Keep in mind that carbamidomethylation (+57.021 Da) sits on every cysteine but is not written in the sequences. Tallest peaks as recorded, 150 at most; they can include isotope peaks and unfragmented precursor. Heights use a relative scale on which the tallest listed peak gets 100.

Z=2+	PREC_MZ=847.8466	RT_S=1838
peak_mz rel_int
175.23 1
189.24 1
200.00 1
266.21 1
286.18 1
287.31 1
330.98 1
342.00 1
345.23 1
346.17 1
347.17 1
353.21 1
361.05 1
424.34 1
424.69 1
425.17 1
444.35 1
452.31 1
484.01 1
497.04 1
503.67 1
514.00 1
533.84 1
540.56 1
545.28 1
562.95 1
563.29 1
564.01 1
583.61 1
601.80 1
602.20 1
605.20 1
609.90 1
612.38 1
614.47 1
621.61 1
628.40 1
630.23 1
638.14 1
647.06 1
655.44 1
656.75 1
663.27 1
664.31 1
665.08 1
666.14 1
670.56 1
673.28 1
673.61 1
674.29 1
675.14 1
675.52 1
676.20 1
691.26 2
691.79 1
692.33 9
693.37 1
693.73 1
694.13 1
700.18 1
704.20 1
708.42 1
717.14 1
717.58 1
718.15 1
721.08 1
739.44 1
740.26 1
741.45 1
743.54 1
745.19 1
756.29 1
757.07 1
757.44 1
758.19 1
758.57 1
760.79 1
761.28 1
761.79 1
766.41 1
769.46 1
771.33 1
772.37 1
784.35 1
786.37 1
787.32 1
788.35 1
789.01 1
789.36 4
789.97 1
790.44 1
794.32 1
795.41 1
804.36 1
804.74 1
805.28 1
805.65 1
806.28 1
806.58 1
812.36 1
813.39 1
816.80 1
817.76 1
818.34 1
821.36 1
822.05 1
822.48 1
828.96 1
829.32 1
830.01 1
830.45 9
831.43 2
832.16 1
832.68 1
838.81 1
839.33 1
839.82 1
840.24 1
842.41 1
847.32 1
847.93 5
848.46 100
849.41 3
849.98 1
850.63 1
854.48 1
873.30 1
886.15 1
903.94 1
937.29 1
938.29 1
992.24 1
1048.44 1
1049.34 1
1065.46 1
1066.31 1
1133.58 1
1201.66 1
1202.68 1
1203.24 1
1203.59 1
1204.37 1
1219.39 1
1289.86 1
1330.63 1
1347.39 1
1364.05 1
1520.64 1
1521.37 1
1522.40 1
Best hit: SSSSGSHQDSATSEGDR (90%)
Modifications: none; Chemical formula: C62H99N23O33; Share of listed intensity explained: 1%
Ions assigned: a7 at 602.20, b8 at 758.19, parent-H2O^2 at 838.81, y9 at 937.29, y9 13C at 938.29, y10 at 1065.46, y10 13C at 1066.31

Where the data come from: Organism(s): Mus musculus. Peptides were produced with trypsin as the protease. The measurements used Orbitrap Fusion Lumos as the mass spectrometer and HCD for fragmentation. The fragment scans are low resolution (about ±0.5 m/z).